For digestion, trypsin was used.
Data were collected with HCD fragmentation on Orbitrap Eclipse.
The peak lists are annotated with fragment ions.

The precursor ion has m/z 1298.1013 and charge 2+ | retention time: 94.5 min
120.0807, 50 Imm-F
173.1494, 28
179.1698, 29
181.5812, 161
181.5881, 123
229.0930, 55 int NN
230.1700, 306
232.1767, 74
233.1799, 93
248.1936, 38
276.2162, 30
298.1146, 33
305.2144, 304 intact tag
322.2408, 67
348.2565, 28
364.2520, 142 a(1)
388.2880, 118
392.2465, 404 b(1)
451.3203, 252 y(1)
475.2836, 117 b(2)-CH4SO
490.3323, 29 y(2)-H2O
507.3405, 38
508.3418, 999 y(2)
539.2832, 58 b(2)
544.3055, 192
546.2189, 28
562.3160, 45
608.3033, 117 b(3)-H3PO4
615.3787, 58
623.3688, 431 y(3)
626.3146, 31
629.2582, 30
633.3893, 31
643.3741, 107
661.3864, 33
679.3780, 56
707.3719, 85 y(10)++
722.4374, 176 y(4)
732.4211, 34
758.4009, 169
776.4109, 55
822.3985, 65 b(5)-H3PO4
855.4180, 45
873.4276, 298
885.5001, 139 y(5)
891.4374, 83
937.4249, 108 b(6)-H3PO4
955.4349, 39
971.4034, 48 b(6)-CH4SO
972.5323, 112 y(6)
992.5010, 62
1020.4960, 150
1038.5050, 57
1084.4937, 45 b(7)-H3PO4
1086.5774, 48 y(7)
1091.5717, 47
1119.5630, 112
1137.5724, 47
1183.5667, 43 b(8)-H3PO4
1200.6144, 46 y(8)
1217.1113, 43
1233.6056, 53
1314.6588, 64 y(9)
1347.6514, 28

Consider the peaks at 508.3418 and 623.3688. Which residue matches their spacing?
The gap equals 115.0270 and corresponds to aspartate (D), which has a residue mass of 115.0269.

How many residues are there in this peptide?
The peptide has 17 residues.

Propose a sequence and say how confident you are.
1) (tmtpro)-SM(ox)S(ph)VDDFVNNNSYVDGK(tmtpro), 0.99

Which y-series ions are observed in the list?
y1, y2, y3, y4, y5, y6, y7, y8, y9 and y10.

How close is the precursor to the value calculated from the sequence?
The expected m/z is 1298.1001, making the error +0.9 ppm.